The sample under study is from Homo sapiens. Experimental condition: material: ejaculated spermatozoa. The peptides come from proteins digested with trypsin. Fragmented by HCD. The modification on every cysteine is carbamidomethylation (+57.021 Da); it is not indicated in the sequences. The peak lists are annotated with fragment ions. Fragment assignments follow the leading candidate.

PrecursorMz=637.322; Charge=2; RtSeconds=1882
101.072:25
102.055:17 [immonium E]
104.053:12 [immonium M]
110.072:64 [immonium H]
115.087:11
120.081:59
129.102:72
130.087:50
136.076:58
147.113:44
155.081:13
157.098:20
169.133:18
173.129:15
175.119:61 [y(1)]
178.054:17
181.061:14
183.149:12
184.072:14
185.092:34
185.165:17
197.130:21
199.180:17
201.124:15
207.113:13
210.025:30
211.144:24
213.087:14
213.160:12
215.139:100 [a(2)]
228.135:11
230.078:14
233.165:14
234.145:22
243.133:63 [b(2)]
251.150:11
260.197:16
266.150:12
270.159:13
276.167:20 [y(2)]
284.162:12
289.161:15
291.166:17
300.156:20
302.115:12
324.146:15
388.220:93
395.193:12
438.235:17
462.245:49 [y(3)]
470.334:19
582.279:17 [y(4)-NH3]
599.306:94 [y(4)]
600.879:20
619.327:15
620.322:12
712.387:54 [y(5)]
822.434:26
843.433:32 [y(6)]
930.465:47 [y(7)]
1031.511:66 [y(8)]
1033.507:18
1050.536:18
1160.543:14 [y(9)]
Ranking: {"LETSMIHWTR": "confident, 99%"}
Modifications: none; Chemical formula: C56H88N16O16S; Monoisotopic mass: 1272.6285 Da; Bond coverage: 9 of 9; Protein: Dynein axonemal heavy chain 2 (DNAH2, Q9P225); Stretches of unproven order: none